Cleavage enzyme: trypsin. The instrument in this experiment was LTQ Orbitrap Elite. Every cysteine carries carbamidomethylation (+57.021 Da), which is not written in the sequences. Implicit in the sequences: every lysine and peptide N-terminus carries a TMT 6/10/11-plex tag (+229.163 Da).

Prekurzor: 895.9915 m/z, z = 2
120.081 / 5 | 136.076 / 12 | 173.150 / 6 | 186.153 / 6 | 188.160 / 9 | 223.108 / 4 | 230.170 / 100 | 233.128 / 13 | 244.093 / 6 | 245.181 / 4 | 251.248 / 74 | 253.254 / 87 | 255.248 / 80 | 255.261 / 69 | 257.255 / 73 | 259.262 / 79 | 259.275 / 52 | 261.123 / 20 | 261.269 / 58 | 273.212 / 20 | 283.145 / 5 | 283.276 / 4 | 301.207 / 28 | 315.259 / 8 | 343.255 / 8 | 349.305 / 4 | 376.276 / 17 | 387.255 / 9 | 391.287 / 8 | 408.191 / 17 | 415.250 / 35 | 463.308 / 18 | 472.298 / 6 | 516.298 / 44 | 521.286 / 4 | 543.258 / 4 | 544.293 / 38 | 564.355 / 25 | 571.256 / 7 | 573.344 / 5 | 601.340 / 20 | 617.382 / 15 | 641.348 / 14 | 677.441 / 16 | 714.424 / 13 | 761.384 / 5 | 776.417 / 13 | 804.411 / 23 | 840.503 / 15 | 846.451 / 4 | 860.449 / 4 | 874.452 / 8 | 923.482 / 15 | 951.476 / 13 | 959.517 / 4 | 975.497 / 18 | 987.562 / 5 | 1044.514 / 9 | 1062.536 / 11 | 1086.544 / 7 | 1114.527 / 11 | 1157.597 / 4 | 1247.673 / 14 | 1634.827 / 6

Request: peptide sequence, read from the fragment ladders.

For precursor m/z 895.9915 and charge 2+: neutral mass 1789.968 Da.

y series | from C-terminus | start H2O + H+ (19.018):
y1 376.276: +357.258 = K(+229.16)
y2 463.308: +87.032 = S
y3 564.355: +101.047 = T
y4 677.441: +113.086 = L/I
y5 840.503: +163.062 = Y
Remaining mass between the last y ion and MH+: 950.47 = an unresolved gap

The b ions, taken from the N-terminus, build up from a proton (1.007):
b1 301.207: +300.200 = A with the terminal +229.16
b2 415.250: +114.043 = N
b3 544.293: +129.043 = E
b4 641.348: +97.055 = P
b5 804.411: +163.063 = Y
b6 951.476: +147.065 = F

The match is ANEPYFYITSK (calculated mass 1789.966 Da). The mass differences alone cannot distinguish L from I.

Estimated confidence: 99%
Ions assigned: 120.081 imm F | 136.076 imm Y | 230.170 whole tag | 273.212 a1 | 301.207 b1 | 376.276 y1 | 387.255 a2 | 408.191 PYF internal | 415.250 b2 | 463.308 y2 | 516.298 a3 | 544.293 b3 | 564.355 y3 | 571.256 PYFY internal | 641.348 b4 | 677.441 y4 | 776.417 a5 | 804.411 b5 | 840.503 y5 | 923.482 a6 | 951.476 b6